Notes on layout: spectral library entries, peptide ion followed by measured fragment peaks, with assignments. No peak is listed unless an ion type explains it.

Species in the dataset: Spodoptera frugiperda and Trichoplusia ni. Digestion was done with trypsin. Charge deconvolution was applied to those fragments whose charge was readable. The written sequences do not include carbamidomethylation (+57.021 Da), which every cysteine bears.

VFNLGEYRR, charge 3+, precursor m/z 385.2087
[120.0810,0.55] = imm F
[157.1086,0.03] = y1-H2O
[175.1191,0.21] = y1
[219.1500,0.21] = a2
[247.1444,0.04] = b2
[247.6458,0.09] = y3²⁺
[477.2561,0.08] = y3-NH3
[494.2803,0.03] = y3
[663.3205,0.31] = y5-NH3
[680.3486,0.23] = y5
[776.4080,0.11] = y6-NH3
[793.4351,0.17] = y6
[890.4506,0.22] = y7-NH3
[907.4760,0.74] = y7
[1037.5167,0.05] = y8-NH3
[1054.5448,1.00] = y8
How sure: almost certain

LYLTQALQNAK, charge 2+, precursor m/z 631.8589
[129.1022,0.10] = y1-H2O
[130.0868,0.03] = y1-NH3
[136.0760,0.48] = imm Y
[147.1128,0.11] = y1
[187.1444,0.44] = internal-LT-CO
[197.1289,0.04] = internal-LT-H2O
[200.1396,0.17] = y2-H2O
[201.1238,0.09] = y2-NH3
[215.1397,0.29] = internal-LT
[218.1493,0.03] = y2
[230.1139,0.05] = internal-TQ
[249.1599,1.00] = a2
[277.1550,0.73] = b2
[301.1523,0.04] = internal-TQA
[313.1854,0.04] = internal-QAL
[332.1944,0.15] = y3
[390.2421,0.03] = b3
[414.2336,0.04] = internal-LTQA
[442.2412,0.04] = y4-H2O
[443.2273,0.13] = y4-NH3
[460.2524,0.16] = y4
[484.7794,0.04] = y9-H2O²⁺
[573.3367,0.29] = y5
[644.3738,0.54] = y6
[755.4099,0.24] = y7-NH3
[772.4332,0.35] = y7
[856.4612,0.05] = y8-NH3
[873.4791,1.00] = y8
[969.5370,0.11] = y9-NH3
[986.5653,0.82] = y9
How sure: almost certain

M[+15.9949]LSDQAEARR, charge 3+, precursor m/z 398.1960
[175.0716,0.03] = internal-SD-CO
[175.1191,0.22] = y1
[197.1288,0.03] = b2-CH4SO
[201.6325,0.24] = y3²⁺
[203.0669,0.04] = internal-SD
[233.1320,0.26] = a2
[244.0920,0.02] = internal-DQ
[257.1505,0.03] = y4-H2O²⁺
[266.1533,0.06] = y4²⁺
[314.1902,0.03] = y2-NH3
[331.1246,0.03] = internal-SDQ
[356.6967,0.11] = y6-H2O²⁺
[385.2320,0.10] = y3-NH3
[402.2554,0.06] = y3
[414.7029,0.01] = y7-NH3²⁺
[514.2730,0.20] = y4-NH3
[531.2986,0.03] = y4
[585.3103,0.16] = y5-NH3
[602.3372,0.15] = y5
[713.3699,0.35] = y6-NH3
[730.3962,0.74] = y6
[828.4036,0.03] = y7-NH3
[845.4253,0.21] = y7
[914.4424,0.07] = y8-H2O
[915.4301,0.02] = y8-NH3
[932.4548,1.00] = y8
[1045.5385,0.30] = y9
How sure: almost certain